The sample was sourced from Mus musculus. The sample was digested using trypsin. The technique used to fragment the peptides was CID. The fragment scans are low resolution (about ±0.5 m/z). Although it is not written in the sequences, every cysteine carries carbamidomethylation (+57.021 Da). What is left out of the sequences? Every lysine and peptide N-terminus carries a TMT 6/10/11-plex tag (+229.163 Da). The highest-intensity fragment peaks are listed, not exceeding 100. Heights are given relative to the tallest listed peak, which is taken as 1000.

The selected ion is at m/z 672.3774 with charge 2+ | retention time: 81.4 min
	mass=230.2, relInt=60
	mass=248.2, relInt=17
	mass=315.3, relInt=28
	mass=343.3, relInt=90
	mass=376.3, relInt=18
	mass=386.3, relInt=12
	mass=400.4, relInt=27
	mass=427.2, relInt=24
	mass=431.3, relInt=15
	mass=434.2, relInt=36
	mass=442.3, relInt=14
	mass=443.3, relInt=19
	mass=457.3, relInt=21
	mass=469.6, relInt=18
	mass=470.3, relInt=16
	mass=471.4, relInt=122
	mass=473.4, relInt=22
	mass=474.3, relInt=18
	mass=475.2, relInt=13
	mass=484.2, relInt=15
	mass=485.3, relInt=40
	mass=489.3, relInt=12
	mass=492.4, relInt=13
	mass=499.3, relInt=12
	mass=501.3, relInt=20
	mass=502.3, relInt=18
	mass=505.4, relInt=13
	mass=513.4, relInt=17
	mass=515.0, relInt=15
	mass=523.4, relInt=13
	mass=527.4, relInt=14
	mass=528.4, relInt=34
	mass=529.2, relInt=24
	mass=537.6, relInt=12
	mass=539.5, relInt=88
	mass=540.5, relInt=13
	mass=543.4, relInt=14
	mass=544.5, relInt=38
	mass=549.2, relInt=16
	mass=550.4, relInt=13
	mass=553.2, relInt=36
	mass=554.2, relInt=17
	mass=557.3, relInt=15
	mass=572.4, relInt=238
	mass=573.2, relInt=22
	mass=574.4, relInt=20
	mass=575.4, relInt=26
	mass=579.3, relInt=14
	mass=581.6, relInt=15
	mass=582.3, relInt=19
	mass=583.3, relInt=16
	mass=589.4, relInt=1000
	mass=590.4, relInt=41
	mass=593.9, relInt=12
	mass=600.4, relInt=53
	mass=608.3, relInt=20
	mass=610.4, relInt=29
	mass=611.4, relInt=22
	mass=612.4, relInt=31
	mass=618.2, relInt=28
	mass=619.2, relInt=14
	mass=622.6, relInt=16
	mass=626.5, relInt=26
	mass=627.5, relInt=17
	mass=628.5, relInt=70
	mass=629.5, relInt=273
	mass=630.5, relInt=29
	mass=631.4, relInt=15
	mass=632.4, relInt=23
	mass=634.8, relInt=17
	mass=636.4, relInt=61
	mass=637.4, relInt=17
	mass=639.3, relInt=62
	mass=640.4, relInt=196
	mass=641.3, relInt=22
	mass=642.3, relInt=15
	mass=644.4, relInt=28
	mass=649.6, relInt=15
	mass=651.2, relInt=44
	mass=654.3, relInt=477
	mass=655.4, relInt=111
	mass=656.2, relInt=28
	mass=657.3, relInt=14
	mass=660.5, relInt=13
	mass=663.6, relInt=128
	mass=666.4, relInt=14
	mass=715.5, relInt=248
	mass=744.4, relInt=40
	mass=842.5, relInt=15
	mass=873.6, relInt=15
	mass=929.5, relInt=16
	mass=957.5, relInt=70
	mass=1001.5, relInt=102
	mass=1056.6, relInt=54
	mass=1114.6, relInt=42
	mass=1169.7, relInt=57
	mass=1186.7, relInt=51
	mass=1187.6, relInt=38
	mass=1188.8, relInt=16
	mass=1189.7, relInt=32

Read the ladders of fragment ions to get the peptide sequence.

Neutral precursor mass: 1342.740 Da, from m/z 672.3774 at charge 2+.

Take water plus a proton (19.018) as the start and read the y series from the C-terminus:
y(n) 572.4: +553.4 = residues left unassigned
y(n) 629.5: +57.1 = G
y(n) 1001.5: +372.0 = tentatively W + W
The gap from the last y ion to the whole peptide (MH+) is 342.2, which corresponds to L/I with the terminal +229.16

Reading the b ions from the N-terminus, with a proton (1.007) as the start:
b1 343.3: +342.3 = L/I with the terminal +229.16
b2 400.4: +57.1 = G
b3 471.4: +71.0 = A
b4 600.4: +129.0 = E
b5 715.5: +115.1 = D
b(n) 957.5: +242.0 = a gap (could be E + L/I, or N + Q, in either order)
b(n) 1056.6: +99.1 = V
b(n) 1169.7: +113.1 = L/I
Taking water and the last b ion from MH+ leaves 156.0 = R

b 957.5 plus y 572.4 differs from the neutral mass plus two protons by 185.1 = a gap (could be A + N, or G + Q, in either order)

Combined: LGAEDG<185.1>VLR. These steps give only the mass of each gap. Mass does not tell L from I, so L stands for either.

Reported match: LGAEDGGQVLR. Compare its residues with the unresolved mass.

GQ accounts for the 185.1 gap (calc. 185.080).
Whole peptide: calculated 1342.741 Da, measured 1342.740.

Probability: 0.99
What each peak is: 572.4: y5, 629.5: y6, 1001.5: y10, 501.3: y10^2, 343.3: b1, 400.4: b2, 471.4: b3, 600.4: b4, 715.5: b5, 957.5: b8, 1056.6: b9, 1169.7: b10, 612.4: y6-17, 663.6: prec-18^2, 630.5: y6+i